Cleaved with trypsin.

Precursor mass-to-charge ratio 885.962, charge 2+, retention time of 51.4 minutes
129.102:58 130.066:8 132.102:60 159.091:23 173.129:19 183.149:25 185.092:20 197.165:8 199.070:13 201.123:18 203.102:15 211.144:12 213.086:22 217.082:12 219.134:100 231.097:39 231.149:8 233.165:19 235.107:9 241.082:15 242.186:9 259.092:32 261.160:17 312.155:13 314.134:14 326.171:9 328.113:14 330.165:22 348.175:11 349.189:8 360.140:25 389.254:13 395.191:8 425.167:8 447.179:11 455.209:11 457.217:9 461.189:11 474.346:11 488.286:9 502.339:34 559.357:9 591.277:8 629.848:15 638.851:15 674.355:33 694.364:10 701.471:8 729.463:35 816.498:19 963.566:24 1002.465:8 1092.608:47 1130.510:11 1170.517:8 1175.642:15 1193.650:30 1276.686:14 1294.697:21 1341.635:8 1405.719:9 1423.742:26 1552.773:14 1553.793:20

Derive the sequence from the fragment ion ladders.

Precursor m/z 885.962 at 2+ works out to 1769.909 Da neutral mass.

Here is the y series, read from the C-terminus and starting from water plus a proton (19.018):
y1 132.102: +113.084 = L/I
y2 219.134: +87.032 = S
y3 348.175: +129.041 = E
From the end of the y ladder to the whole peptide (MH+): 1422.74 = an unread stretch

Beginning at a proton (1.007), read the b ions from the N-terminus:
b2 242.186: +241.179 = a gap that fits K + L/I (order open)
b3 389.254: +147.068 = F
b4 502.339: +113.085 = L/I
b5 559.357: +57.018 = G
b7 729.463: +170.106 = a gap that fits A + V, or G + L/I (order open)
b8 816.498: +87.035 = S
b9 963.566: +147.068 = F
b10 1092.608: +129.042 = E
b11 1193.650: +101.042 = T
b12 1294.697: +101.047 = T
b13 1423.742: +129.045 = E
b14 1552.773: +129.031 = E
(MH+ - H2O) less the final b ion: 200.13 = a gap that fits L/I + S, or T + V (order open)

That gives (241.179 Da)FLG(170.106 Da)SFETTEESL; these steps do not settle the rest. Read L as L or I.

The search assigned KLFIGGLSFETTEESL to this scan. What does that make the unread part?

241.179 = KL (calculated 241.179)
170.106 = GL (calculated 170.106)
Its calculated mass is 1769.909 Da, and the precursor gives 1769.909.

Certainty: 0.99
Explained peaks: y(1) (132.10), y(2) (219.13), y(3) (348.18), b(2) (242.19), b(3) (389.25), b(4) (502.34), b(5) (559.36), b(7) (729.46), b(8) (816.50), b(9) (963.57), b(10) (1092.61), b(11) (1193.65), b(12) (1294.70), b(13) (1423.74), b(14) (1552.77), y(2)-18 (201.12), y(3)-18 (330.17), b(11)-18 (1175.64), b(12)-18 (1276.69), b(12)-18^2+ (638.85), b(13)-18 (1405.72), a(4) (474.35), a(7) (701.47), internal TT-18 (185.09), internal ES-18 (199.07), internal TT (203.10), internal ET-18 (213.09), internal ES (217.08), internal ET (231.10), internal LF-28 (233.17), internal SF (235.11), internal EE-18 (241.08), internal EE (259.09), internal LF (261.16), internal TEE (360.14), internal ETTE (461.19)